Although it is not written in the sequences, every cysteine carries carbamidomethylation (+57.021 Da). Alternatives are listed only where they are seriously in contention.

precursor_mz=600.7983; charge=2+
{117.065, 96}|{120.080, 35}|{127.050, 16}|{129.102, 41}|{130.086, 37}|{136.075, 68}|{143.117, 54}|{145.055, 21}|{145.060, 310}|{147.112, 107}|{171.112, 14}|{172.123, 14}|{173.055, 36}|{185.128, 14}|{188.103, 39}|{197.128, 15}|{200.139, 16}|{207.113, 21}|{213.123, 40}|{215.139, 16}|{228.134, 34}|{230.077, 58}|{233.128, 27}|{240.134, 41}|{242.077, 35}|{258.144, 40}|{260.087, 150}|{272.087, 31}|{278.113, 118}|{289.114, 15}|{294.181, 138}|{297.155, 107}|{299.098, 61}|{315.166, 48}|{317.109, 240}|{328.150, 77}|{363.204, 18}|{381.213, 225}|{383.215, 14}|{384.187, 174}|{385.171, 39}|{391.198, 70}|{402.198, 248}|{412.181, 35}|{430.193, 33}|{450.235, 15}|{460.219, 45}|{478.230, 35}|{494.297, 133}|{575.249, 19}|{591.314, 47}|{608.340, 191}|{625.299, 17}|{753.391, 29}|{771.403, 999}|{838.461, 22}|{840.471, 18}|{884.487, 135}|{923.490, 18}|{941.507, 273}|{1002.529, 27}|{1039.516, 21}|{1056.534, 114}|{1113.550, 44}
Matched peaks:
a2	117.065
imm. F	120.080
b2-H2O	127.050
y1-H2O	129.102
y1-NH3	130.086
imm. Y	136.075
internal-GI-CO	143.117
b2	145.060
y1	147.112
internal-GI	171.112
internal-GD	173.055
internal-NL-CO	200.139
internal-NL	228.134
internal-GDG	230.077
b3-H2O	242.077
b3	260.087
internal-YN	278.113
a4	289.114
y2	294.181
internal-NLS-H2O	297.155
b4-H2O	299.098
internal-NLS	315.166
b4	317.109
y3-H2O	363.204
y3	381.213
internal-IYN	391.198
a5	402.198
b5-H2O	412.181
b5	430.193
internal-YNLS	478.230
y4	494.297
b6-H2O	575.249
y5-NH3	591.314
y5	608.340
y6-H2O	753.391
y6	771.403
y7	884.487
y8-H2O	923.490
y8	941.507
y9-NH3	1039.516
y9	1056.534
y10	1113.550
Possible sequences:
- SGDGIYNLSFK (99%)
Modified residues: none; Calculated mass: 1199.5823 Da; Precursor mass error: -0.2 ppm; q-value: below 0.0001; Source protein: Candidate alpha-glucanase Glycoside hydrolase family 87 (Fjoh_3203, A5FEZ6); Species: Flavobacterium johnsoniae

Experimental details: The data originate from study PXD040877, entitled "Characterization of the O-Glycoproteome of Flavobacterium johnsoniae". The specimen is from Flavobacterium johnsoniae UW101. Conditions of this sample: strain: UW101; extract: SDS-PAGE gel bands, trypsin digest. The enzyme used for digestion was trypsin. Data acquired on Orbitrap Fusion Lumos.